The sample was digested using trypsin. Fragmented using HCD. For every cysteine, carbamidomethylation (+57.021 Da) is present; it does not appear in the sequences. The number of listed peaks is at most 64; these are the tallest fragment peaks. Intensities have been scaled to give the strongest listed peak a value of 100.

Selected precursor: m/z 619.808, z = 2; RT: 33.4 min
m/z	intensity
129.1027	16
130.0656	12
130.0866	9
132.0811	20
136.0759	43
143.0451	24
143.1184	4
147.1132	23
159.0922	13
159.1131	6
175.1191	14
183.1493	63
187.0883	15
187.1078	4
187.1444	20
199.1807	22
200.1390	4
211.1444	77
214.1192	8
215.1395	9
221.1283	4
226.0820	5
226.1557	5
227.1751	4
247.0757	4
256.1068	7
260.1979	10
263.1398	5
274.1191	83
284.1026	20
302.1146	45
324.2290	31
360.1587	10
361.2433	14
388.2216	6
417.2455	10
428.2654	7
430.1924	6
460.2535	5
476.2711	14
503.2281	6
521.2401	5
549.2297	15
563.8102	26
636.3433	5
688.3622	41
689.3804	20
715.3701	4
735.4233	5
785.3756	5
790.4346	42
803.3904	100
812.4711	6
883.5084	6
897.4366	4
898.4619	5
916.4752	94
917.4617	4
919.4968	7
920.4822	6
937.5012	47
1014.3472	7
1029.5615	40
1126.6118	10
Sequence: DWFTNVDTIK, probability 99%
Mods: none; Monoisotopic mass: 1237.5979 Da; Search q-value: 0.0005
Fragment ions:
- y1-H2O, 129.10
- y1-NH3, 130.09
- y1, 147.11
- Imm-W, 159.09
- y2, 260.20
- a2, 274.12
- b2-H2O, 284.10
- b2, 302.11
- y3, 361.24
- internal-TNVD, 430.19
- y8-H2O 2+, 460.25
- y4, 476.27
- y6, 689.38
- y7, 790.43
- y8-H2O, 919.50
- y8-NH3, 920.48
- y8, 937.50